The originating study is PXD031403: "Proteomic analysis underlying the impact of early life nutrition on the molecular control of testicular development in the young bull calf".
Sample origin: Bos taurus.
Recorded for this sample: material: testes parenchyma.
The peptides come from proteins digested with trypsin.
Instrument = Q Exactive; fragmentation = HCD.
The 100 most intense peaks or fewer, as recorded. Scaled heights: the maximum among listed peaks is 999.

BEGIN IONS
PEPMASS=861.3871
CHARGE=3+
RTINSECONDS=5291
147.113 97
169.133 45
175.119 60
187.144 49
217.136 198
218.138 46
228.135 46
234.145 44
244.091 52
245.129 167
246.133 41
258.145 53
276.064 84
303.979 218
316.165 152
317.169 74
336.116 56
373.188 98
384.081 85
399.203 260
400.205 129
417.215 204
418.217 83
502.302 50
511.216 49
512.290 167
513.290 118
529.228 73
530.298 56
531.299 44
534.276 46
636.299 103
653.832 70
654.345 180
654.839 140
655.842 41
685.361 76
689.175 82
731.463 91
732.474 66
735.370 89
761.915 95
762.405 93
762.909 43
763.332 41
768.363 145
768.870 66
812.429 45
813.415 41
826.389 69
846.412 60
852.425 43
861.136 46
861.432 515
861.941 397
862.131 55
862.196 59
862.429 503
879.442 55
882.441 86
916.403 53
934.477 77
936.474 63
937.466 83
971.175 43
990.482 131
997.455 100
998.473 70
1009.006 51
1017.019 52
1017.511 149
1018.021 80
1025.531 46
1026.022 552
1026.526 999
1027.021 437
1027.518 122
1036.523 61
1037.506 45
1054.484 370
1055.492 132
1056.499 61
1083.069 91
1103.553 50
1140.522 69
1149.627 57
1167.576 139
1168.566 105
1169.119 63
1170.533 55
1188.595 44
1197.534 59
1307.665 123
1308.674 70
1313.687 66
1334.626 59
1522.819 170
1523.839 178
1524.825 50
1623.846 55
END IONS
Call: IMQSSSEVGYDAM[Oxidation]LGDFVNM[Oxidation]VEK - very strong, 99%
Modified residues: oxidation on M13 and oxidation on M20; Elemental formula: C109H172N26O40S3; Explained intensity: 17%; Backbone bonds with an ion: 10 of 22; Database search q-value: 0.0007; Protein match: 60 kDa heat shock protein, mitochondrial (HSPD1, P31081); Measured neutral mass: 2581.139 Da; Order taken from the database: I1-M2, S4-E7, V8-M13, N19-E22
Fragment assignments: 147.113 y1+, 217.136 a2+, 218.138 a2+ M+1, 245.129 b2+, 246.133 b2+ M+1, 258.145 y2-H2O+, 373.188 b3+, 636.299 y5+, 735.370 y6+, 763.332 b7+, 882.441 y7+, 990.482 y9-CH4SO+, 997.455 y8+, 1054.484 y9+, 1055.492 y9+ M+1, 1056.499 y9+ M+2, 1167.576 y10+